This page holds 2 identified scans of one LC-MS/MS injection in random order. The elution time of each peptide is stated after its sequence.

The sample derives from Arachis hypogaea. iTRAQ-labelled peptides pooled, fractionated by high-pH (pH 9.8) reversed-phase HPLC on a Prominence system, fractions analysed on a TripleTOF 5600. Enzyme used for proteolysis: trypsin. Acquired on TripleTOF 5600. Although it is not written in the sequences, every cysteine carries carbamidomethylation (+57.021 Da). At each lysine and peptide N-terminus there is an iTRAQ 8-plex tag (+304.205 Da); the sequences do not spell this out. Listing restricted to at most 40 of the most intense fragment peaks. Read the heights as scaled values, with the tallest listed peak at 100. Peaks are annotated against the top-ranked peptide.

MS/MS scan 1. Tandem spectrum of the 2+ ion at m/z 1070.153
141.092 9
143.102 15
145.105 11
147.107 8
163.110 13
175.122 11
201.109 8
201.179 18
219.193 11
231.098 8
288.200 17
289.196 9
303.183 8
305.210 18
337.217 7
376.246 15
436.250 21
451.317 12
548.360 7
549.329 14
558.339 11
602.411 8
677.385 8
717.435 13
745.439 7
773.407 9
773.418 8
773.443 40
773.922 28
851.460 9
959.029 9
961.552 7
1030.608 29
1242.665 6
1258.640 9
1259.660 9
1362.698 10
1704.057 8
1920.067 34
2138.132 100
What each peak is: y1 = 175.122, y2 = 303.183, y5 = 558.339, y9 = 1030.608, y13 = 1704.057, b1 = 436.250, b2 = 549.329, b4 = 677.385
Best match: MIAGKPLYVALAQR
Posterior probability: 99%
Retention time: 28.9 min

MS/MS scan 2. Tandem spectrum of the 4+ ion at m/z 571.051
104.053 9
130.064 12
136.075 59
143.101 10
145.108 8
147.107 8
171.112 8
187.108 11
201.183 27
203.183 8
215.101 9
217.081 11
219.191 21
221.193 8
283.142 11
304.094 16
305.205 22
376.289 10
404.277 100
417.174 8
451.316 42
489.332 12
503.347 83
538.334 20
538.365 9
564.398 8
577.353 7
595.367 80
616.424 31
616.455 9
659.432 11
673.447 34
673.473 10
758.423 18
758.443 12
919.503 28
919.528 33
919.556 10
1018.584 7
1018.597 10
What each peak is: y1 = 451.316, y3 = 595.367, y4 = 758.443, b1 = 404.277, b2 = 503.347, b3 = 616.424, b4 = 673.447, b6 = 919.528, b7 = 1018.597, y3-H2O = 577.353, a1 = 376.289, int. IG = 171.112, int. DV-CO = 187.108, int. DV = 215.101, int. SE = 217.081, int. GMD = 304.094, imm(M) = 104.053, imm(Y) = 136.075
Best match: VVIGMDVAASEFYGSK
Posterior probability: 99%
Retention time: 46.4 min